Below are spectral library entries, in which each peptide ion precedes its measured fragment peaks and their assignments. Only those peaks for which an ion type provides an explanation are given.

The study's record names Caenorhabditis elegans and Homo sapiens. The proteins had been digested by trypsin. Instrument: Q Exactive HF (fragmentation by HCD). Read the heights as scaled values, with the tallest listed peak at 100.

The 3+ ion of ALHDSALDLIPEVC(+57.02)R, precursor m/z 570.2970
157.134 = 12 = a_2
175.119 = 17 = y_1
185.128 = 9 = b_2
330.661 = 43 = y_5(2+)
434.218 = 17 = y_3
563.261 = 18 = y_4
595.280 = 15 = b_6
660.314 = 100 = y_5
823.395 = 45 = b_8
936.478 = 17 = b_9
Conf.: very high

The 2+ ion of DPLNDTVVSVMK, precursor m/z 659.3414
104.053 = 16 = immonium M
129.103 = 53 = y_1-18
130.087 = 34 = y_1-17
147.113 = 70 = y_1
169.097 = 14 = int VS-18
183.150 = 41 = int PL-28
185.092 = 94 = a_2
187.108 = 18 = int VS
201.124 = 22 = int TV
211.144 = 19 = int PL
213.087 = 100 = b_2
217.082 = 23 = int DT
278.153 = 48 = y_2
308.162 = 20 = b_3-18
326.171 = 34 = b_3
377.221 = 16 = y_3
440.214 = 20 = b_4
464.255 = 51 = y_4
563.326 = 28 = y_5
662.398 = 14 = y_6
763.440 = 17 = y_7
878.466 = 19 = y_8
992.509 = 43 = y_9
1105.587 = 14 = y_10
Conf.: very high

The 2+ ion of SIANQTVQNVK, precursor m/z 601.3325
84.045 = 11 = immonium Q-17
84.081 = 29 = immonium K-17
86.097 = 97 = immonium L/I
87.056 = 12 = immonium N
101.072 = 18 = immonium Q
129.102 = 43 = y_1-18
130.087 = 35 = y_1-17
147.113 = 42 = y_1
158.092 = 10 = int AN-28
173.129 = 100 = a_2
186.088 = 9 = int AN
201.123 = 53 = b_2
228.134 = 12 = int VQ
244.165 = 26 = a_3
360.224 = 10 = y_3
471.256 = 9 = y_4-17
587.351 = 9 = y_5
688.405 = 16 = y_6
1001.538 = 12 = y_9
Conf.: very high

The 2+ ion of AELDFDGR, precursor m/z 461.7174
84.045 = 16 = immonium E-18
86.097 = 100 = immonium L/I
102.056 = 30 = immonium E
120.081 = 59 = immonium F
158.092 = 9 = y_1-17
173.092 = 65 = a_2
175.120 = 26 = y_1
201.088 = 43 = b_2
201.123 = 27 = int LD-28
229.118 = 8 = int LD
232.141 = 48 = y_2
347.166 = 9 = y_3
494.237 = 21 = y_4
609.261 = 25 = y_5
722.346 = 26 = y_6
Conf.: very high

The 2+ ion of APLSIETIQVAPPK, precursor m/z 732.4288
101.072 = 18 = immonium Q
102.056 = 10 = immonium E
129.102 = 41 = y_1-18
130.086 = 19 = y_1-17
141.102 = 38 = a_2
147.113 = 33 = y_1
169.097 = 54 = b_2
244.165 = 32 = y_2
280.166 = 10 = int PLS-18
282.181 = 12 = b_3
298.176 = 13 = int PLS
341.219 = 100 = y_3
351.203 = 15 = b_4-18
412.256 = 17 = y_4
982.555 = 15 = y_9
1182.674 = 14 = y_11
Conf.: very high